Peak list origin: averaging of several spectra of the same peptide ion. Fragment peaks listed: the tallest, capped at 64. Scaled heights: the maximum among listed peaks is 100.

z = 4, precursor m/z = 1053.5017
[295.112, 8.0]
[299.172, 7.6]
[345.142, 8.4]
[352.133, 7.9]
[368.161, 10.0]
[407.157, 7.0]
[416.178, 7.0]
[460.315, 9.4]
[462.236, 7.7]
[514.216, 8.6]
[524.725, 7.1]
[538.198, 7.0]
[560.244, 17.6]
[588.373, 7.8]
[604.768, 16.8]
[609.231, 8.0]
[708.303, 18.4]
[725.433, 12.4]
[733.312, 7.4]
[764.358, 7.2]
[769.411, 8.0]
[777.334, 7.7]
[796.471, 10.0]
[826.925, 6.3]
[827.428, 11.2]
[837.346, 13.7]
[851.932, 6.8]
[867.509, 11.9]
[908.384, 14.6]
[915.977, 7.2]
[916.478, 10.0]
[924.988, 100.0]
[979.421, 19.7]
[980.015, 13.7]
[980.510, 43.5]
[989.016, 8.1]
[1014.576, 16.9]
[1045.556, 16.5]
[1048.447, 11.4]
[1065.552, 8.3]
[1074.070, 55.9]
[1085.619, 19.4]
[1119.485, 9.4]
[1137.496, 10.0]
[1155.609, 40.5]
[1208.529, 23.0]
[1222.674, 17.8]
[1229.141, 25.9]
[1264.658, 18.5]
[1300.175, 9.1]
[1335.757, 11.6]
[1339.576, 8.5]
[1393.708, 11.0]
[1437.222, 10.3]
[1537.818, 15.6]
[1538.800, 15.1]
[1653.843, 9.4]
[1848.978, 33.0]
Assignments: b2 at 295.112, internal GLQ at 299.172, internal SGEA at 345.142, b3 at 352.133, internal FYG at 368.161, internal YGAD at 407.157, y4 at 460.315, internal YGLQ at 462.236, internal PVDSD at 514.216, b5 at 538.198, y5 at 588.373, b6 at 609.231, b7 at 708.303, y6 at 725.433, y14++ at 769.411, y7 at 796.471, y15++ at 826.925, y15++ iso1 at 827.428, b8 at 837.346, y8 at 867.509, b9 at 908.384, y17-H2O++ at 915.977, y17-NH3++ at 916.478, y17++ at 924.988, b10 at 979.421, y18-H2O++ at 980.015, y18-NH3++ at 980.510, y18++ at 989.016, y9 at 1014.576, y19++ at 1045.556, b11-H2O at 1048.447, y20-NH3++ at 1065.552, y20++ at 1074.070, y10 at 1085.619, b12-H2O at 1119.485, b12 at 1137.496, y21++ at 1155.609, b13 at 1208.529, y11 at 1222.674, y22++ at 1229.141, y23++ at 1264.658, y24++ at 1300.175, y12 at 1335.757, b14 at 1339.576, y14 at 1537.818, y14 iso1 at 1538.800, y17 at 1848.978
Peptide: MYGADAVEAASAAMSGEAAFYGLQPVDSDLHAFAAHQSLLK (0.99)
Explained intensity: 88%; Cleavages seen: 30 of 40; Organism: Escherichia coli; Residues the ladder does not order: M1-Y2, A4-D5, S11-A12, S15-E17, P25-V26, S28-D29, S38-K41

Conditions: Species of origin: Escherichia coli. The method of fragmentation was HCD.